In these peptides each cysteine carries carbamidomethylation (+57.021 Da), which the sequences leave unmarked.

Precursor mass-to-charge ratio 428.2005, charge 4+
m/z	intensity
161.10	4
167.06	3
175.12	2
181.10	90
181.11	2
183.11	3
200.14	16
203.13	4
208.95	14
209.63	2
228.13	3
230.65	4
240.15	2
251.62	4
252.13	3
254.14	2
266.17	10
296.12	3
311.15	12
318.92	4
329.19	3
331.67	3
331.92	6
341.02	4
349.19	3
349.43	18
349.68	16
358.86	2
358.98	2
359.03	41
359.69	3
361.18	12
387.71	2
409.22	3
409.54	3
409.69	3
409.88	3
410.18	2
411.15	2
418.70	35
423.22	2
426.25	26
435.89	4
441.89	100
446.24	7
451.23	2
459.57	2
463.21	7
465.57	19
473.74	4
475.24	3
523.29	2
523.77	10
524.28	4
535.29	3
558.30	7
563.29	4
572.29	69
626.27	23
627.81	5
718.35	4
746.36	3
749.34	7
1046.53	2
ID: SARNQVRNM[Oxidation]M[Oxidation]EEGR (prob. 60%)
Observed mass: 1708.773 Da
Annotation:
175.12 → y1+
181.10 → y3++
361.18 → y3+

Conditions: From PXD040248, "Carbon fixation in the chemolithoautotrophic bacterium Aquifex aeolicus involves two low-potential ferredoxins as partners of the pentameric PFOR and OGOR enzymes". The biological source of the sample is Aquifex aeolicus. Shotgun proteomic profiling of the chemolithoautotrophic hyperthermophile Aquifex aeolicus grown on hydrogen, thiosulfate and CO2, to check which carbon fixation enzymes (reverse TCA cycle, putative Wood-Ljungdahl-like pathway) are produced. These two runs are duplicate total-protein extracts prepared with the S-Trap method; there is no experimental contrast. Conditions of this sample: strain: VF5; material: cells; medium: SME mineral medium with H2/CO2 and thiosulfate; time: late exponential phase; extract: soluble fraction. The digest was prepared with trypsin. The fragmentation method was HCD, and the measurements were made on Q Exactive.